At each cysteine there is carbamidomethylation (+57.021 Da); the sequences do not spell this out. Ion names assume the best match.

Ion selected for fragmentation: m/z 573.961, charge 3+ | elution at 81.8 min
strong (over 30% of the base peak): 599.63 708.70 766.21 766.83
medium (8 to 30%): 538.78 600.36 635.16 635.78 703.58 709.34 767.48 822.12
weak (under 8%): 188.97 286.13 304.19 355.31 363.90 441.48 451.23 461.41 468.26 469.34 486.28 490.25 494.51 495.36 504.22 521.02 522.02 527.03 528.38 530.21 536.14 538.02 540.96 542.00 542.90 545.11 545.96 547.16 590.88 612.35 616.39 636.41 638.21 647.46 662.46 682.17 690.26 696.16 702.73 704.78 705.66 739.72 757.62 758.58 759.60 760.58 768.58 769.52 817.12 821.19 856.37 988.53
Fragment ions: 612.35 y5; 856.37 y7 +ED; 988.53 y8 +K[Label:2H(4)]; 599.63 y10^2+ +PI; 635.16 y11^2+ +A; 708.70 y12^2+ +F; 766.21 y13^2+ +D; 817.12 y14^2+ +T; 188.97 b2 +ST; 304.19 b3 +D; 451.23 b4 +F; 286.13 b3-18; 504.22 b5-18
Best candidate: STDFAPIK[Label:2H(4)]EDFGQEK[Label:2H(4)] 99%
Theoretical neutral mass: 1718.8603 Da | Share of listed intensity explained: 39% | Bonds covered: 8 of 14 | Source protein: Microtubule-associated protein 1B (MAP1B, P46821) | Location: 1462-1476

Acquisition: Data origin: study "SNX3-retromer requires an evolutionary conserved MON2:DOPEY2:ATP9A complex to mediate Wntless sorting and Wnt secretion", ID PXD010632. Sample origin: Homo sapiens. The sample: strain: RPE-1; material: cell lysate; extract: GFP nanotrap immunoprecipitation; silac channels: GFP (light), GFP-SNX3 (medium), GFP-SNX12 (heavy). Proteins were proteolysed with trypsin. Instrument and fragmentation method: LTQ Orbitrap Velos, CID. The fragment scans are low resolution (about ±0.5 m/z).